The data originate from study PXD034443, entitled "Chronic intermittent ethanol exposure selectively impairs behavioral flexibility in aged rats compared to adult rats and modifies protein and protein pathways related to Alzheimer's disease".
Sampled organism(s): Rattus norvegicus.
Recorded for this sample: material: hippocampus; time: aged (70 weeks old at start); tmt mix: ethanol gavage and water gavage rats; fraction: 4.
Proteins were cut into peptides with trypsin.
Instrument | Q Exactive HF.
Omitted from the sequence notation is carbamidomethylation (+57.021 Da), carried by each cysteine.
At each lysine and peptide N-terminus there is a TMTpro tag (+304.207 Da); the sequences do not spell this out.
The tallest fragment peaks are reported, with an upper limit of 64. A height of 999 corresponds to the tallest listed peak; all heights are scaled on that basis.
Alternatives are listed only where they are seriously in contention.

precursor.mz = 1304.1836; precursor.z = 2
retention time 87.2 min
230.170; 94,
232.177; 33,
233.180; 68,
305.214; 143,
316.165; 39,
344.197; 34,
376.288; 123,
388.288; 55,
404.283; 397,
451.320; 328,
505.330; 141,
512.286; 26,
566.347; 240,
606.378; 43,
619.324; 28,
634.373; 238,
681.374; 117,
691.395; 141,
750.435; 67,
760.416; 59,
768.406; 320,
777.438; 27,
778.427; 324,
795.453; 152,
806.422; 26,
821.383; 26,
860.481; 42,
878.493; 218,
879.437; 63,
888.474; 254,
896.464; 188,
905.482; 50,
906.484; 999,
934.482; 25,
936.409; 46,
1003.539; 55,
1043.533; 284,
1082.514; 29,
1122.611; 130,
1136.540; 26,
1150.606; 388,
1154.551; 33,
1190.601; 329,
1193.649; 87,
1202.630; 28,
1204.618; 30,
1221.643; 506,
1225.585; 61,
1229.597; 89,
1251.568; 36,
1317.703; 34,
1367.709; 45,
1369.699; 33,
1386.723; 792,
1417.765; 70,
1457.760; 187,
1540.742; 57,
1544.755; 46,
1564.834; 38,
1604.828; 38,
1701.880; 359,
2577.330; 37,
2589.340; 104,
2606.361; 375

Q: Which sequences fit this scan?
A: {"VTEGSQPFAPVFFQSDDK": "99%"}

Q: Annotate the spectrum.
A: y1 (451.32), y2 (566.35), y3 (681.37), y4 (768.41), y5 (896.46), y6 (1043.53), y7 (1190.60), y9 (1386.72), y10 (1457.76), y11 (1604.83), y12 (1701.88), b1 (404.28), b2 (505.33), b3 (634.37), b4 (691.40), b5 (778.43), b6 (906.48), b7 (1003.54), b8 (1150.61), b9 (1221.64), b11 (1417.77), b12 (1564.83), y5-17 (879.44), y9-17 (1369.70), b5-18 (760.42), b6-18 (888.47), b9-17 (1204.62), a1 (376.29), a3 (606.38), a5 (750.44), a6 (878.49), a8 (1122.61), a9 (1193.65), internal PFA (316.17), internal PVF (344.20), internal PFAPV (512.29), internal PVFFQ (619.32), cleaved tag (305.21)

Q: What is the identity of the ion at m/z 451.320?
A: m/z 451.320 = y1; the last residue (K), charge 1+.

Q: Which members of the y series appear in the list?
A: y1, y2, y3, y4, y5, y6, y7, y9, y10, y11 and y12.

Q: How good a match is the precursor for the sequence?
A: Error +0.5 ppm vs. calculated m/z 1304.1830.

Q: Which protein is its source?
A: Microtubule-associated protein 2 (Map2, P15146), residues 334 to 351.